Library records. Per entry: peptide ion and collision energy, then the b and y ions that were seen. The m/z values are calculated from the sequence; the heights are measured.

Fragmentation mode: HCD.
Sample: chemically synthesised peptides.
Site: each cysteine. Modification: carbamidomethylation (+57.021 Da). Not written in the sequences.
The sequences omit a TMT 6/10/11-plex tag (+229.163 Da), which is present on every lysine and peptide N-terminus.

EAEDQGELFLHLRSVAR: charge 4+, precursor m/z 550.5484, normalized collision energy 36
175.119 / 2300 y1
246.156 / 200 y2
280.172 / 100 y7^3+
294.682 / 200 y5^2+
317.866 / 100 y8^3+
351.224 / 700 y6^2+
359.213 / 1801 b1
366.889 / 300 y9^3+
404.584 / 300 y10^3+
419.754 / 2200 y7^2+
430.250 / 4800 b2
432.257 / 700 y4
476.296 / 4199 y8^2+
549.830 / 10000 y9^2+
559.292 / 6899 b3
588.358 / 200 y5
606.372 / 9800 y10^2+
670.893 / 3401 y11^2+
674.319 / 7002 b4
699.404 / 9902 y12^2+
701.442 / 300 y6
763.434 / 800 y13^2+
802.378 / 1100 b5
820.947 / 300 y14^2+
838.501 / 100 y7
859.399 / 1600 b6
988.442 / 1500 b7
1101.526 / 200 b8

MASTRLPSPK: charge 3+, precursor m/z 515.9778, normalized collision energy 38
237.168 / 1100 y2^2+
329.210 / 700 y4^2+
361.211 / 1600 b1
376.276 / 4199 y1
388.718 / 6201 b5^2+
432.248 / 1899 b2
445.260 / 1000 b6^2+
473.328 / 10000 y2
493.786 / 400 b7^2+
514.327 / 600 y7^2+
519.280 / 1600 b3
537.302 / 700 b8^2+
557.843 / 600 y8^2+
560.361 / 2100 y3
593.361 / 3000 y9^2+
620.328 / 1100 b4
657.413 / 5898 y4
770.497 / 1400 y5

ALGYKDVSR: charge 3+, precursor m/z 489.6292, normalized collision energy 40
175.119 / 8101 y1
262.151 / 1100 y2
301.207 / 3799 b1
361.219 / 9502 y3
414.291 / 1400 b2
417.256 / 200 y5^2+
471.313 / 2200 b3
476.246 / 600 y4
496.321 / 1700 b5^2+
498.787 / 200 y6^2+
527.298 / 900 y7^2+
553.834 / 10000 b6^2+
583.840 / 1200 y8^2+
603.368 / 1000 b7^2+
634.376 / 600 b4
646.884 / 1500 b8^2+
833.504 / 100 y5
1053.589 / 100 y7

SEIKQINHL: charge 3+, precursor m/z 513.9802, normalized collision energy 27
269.161 / 2222 y2
522.826 / 1111 b5^2+
579.368 / 3333 b6^2+
636.390 / 10000 b7^2+

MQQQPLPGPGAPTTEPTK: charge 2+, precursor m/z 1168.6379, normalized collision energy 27
361.211 / 700 b1
376.276 / 1100 y1
489.269 / 900 b2
574.376 / 6899 y3
617.328 / 1600 b3
691.380 / 1200 y12^2+
703.419 / 900 y4
745.386 / 7700 b4
796.448 / 700 y14^2+
804.466 / 500 y5
842.439 / 600 b5
860.478 / 400 y15^2+
905.514 / 100 y6
924.507 / 200 y16^2+
955.523 / 10000 b6
988.536 / 200 y17^2+
1002.567 / 4299 y7
1052.576 / 200 b7
1073.604 / 400 y8
1109.598 / 1500 b8
1130.625 / 100 y9
1227.678 / 1200 y10
1263.672 / 300 b10
1284.700 / 500 y11
1334.709 / 1600 b11
1381.752 / 5200 y12
1494.837 / 100 y13
1591.889 / 1801 y14
1633.857 / 100 b14
1719.948 / 100 y15
1762.900 / 500 b15

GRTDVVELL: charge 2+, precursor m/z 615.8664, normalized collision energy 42
132.102 / 600 y1
245.186 / 500 y2
330.187 / 10000 b4^2+
379.722 / 1899 b5^2+
429.256 / 1600 b6^2+
443.293 / 100 b2
493.777 / 4399 b7^2+
550.319 / 300 b8^2+
659.367 / 1400 b4
758.436 / 700 b5
857.504 / 400 b6
986.547 / 700 b7

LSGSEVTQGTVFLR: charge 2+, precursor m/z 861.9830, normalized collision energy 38
175.119 / 10000 y1
288.203 / 1250 y2
343.254 / 8252 b1
430.286 / 3250 b2
435.271 / 2000 y3
487.308 / 1500 b3
534.340 / 1000 y4
574.340 / 2000 b4
635.388 / 500 y5
692.409 / 1750 y6
703.382 / 6748 b5
802.451 / 5498 b6
820.468 / 1250 y7
903.498 / 2749 b7
921.515 / 2000 y8
1020.584 / 2250 y9
1031.557 / 1000 b8
1088.578 / 1250 b9
1149.626 / 750 y10
1189.626 / 1500 b10
1236.658 / 750 y11
1288.695 / 500 b11
1293.680 / 1750 y12
1380.712 / 4250 y13
1435.763 / 250 b12

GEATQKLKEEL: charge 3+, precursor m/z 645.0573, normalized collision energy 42
132.102 / 555 y1
287.192 / 4167 b1
416.234 / 10000 b2
487.271 / 4722 b3
537.321 / 5557 b6^2+
588.319 / 3889 b4
593.863 / 3333 b7^2+
609.397 / 1389 y6^2+
673.426 / 833 y7^2+
716.378 / 3611 b5
723.950 / 1111 y8^2+
747.445 / 5557 y4
759.469 / 4443 y9^2+
823.990 / 3333 y10^2+
860.529 / 3333 y5
1073.635 / 833 b6
1186.720 / 555 b7
1217.787 / 555 y6

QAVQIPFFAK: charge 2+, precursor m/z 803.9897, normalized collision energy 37
358.229 / 3301 b1
376.276 / 2800 y1
429.266 / 3999 b2
447.313 / 1700 y2
528.334 / 3899 b3
594.381 / 1700 y3
656.393 / 9199 b4
769.477 / 3999 b5
838.502 / 10000 y5
951.586 / 1200 y6
1013.598 / 300 b7
1079.645 / 700 y7
1160.667 / 200 b8
1178.714 / 500 y8
1231.704 / 200 b9
1249.751 / 600 y9

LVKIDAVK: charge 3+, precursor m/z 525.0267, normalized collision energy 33
343.254 / 800 b1
376.276 / 1000 y1
400.294 / 800 b3^2+
442.323 / 300 b2
456.836 / 800 b4^2+
475.344 / 400 y2
514.349 / 10000 b5^2+
546.381 / 4700 y3
549.868 / 600 b6^2+
566.379 / 800 y6^2+
599.402 / 600 b7^2+
615.913 / 1100 y7^2+
661.408 / 600 y4
774.492 / 300 y5

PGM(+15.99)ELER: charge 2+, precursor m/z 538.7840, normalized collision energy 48
175.119 / 10000 y1
304.162 / 900 y2
384.244 / 2400 b2
417.246 / 2100 y3
531.280 / 500 b3
546.288 / 1200 y4
660.322 / 600 b4
773.406 / 200 b5

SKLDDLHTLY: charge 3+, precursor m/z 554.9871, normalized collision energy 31
182.081 / 300 y1
295.165 / 400 y2
451.789 / 1000 b4^2+
509.303 / 9600 b5^2+
533.272 / 100 y4
565.845 / 10000 b6^2+
634.374 / 2100 b7^2+
646.356 / 100 y5
684.898 / 400 b8^2+
1017.598 / 200 b5
1130.682 / 200 b6

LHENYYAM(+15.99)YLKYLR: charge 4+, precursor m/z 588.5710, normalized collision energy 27
175.119 / 625 y1
240.660 / 1562 b2^2+
288.203 / 156 y2
305.182 / 3438 b3^2+
343.254 / 625 b1
362.203 / 10000 b4^2+
404.766 / 469 y4^2+
434.920 / 312 y8^3+
443.735 / 7344 b5^2+
451.266 / 156 y3
461.308 / 781 y5^2+
480.313 / 2969 b2
489.274 / 781 y9^3+
525.266 / 1719 b6^2+
542.839 / 1719 y6^2+
543.628 / 312 y10^3+
560.785 / 1094 b7^2+
609.356 / 781 b3
616.357 / 2188 y7^2+
624.657 / 156 y12^3+
651.876 / 6250 y8^2+
723.399 / 625 b4
733.407 / 4219 y9^2+
814.939 / 1562 y10^2+
871.961 / 1094 y11^2+
886.462 / 469 b5
936.482 / 156 y12^2+

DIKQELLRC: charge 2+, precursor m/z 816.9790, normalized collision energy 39
179.048 / 1600 y1
335.150 / 1200 y2
345.197 / 10000 b1
448.234 / 700 y3
458.281 / 4399 b2
472.302 / 1000 b4^2+
536.824 / 5400 b5^2+
561.318 / 2400 y4
588.342 / 500 y7^2+
593.366 / 2800 b6^2+
644.884 / 4199 y8^2+
649.908 / 1600 b7^2+
690.360 / 700 y5
727.958 / 1200 b8^2+
815.539 / 700 b3
818.419 / 600 y6
943.598 / 800 b4
1072.640 / 1300 b5
1175.677 / 600 y7
1185.724 / 300 b6
1288.761 / 1500 y8
1298.808 / 800 b7